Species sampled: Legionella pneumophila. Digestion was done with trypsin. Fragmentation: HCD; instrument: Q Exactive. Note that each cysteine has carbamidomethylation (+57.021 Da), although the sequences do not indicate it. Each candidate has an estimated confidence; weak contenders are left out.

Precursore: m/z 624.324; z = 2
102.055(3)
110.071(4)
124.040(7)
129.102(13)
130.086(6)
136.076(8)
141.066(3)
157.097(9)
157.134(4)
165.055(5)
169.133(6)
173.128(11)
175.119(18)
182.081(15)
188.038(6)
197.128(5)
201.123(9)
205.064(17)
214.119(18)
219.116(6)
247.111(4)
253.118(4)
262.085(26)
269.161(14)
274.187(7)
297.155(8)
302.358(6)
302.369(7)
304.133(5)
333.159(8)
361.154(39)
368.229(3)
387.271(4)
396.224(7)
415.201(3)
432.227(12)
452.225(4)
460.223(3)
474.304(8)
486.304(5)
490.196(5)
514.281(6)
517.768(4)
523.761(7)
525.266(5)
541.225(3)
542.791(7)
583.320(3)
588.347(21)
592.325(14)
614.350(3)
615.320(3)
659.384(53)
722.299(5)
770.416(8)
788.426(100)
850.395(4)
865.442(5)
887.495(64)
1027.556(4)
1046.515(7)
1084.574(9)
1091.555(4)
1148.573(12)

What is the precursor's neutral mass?
Take the m/z, subtract 1.00728, multiply what remains by 2, and you get 1246.633 Da.

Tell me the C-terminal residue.
Arginine, R.

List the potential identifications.
VGGM[+15.9949]VEANSIVR
Chance of being right: 0.99

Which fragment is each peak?
788.426 [y(7)], 887.495 [y(8)], 659.384 [y(6)], 361.154 [b(4)], 262.085 [int. GGM[+15.9949]], 588.347 [y(5)], 175.119 [y(1)], 214.119 [b(3)], 205.064 [int. GM[+15.9949]], 592.325 [p-CH4SO^2], 129.102 [a(2)], 1148.573 [y(11)], 432.227 [a(5)], 173.128 [int. SI-CO], 201.123 [int. SI], 157.097 [b(2)], 1084.574 [y(11)-CH4SO], 474.304 [y(4)], 333.159 [a(4)], 297.155 [b(4)-CH4SO], 770.416 [y(7)-H2O], 274.187 [y(2)], 396.224 [b(5)-CH4SO], 219.116 [int. M[+15.9949]V-CO], 525.266 [b(6)-CH4SO], 304.133 [int. GM[+15.9949]V], 1091.555 [y(10)], 247.111 [int. M[+15.9949]V], 1027.556 [y(10)-CH4SO], 387.271 [y(3)], 517.768 [y(9)^2], 460.223 [b(5)], 615.320 [p-H2O^2], 102.055 [imm. E]

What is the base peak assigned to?
That peak, m/z 788.426, is y(7): the last 7 residues (EANSIVR), charge 1+.

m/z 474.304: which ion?
The m/z 474.304 peak is y(4), meaning the last 4 residues (SIVR), charge 1+.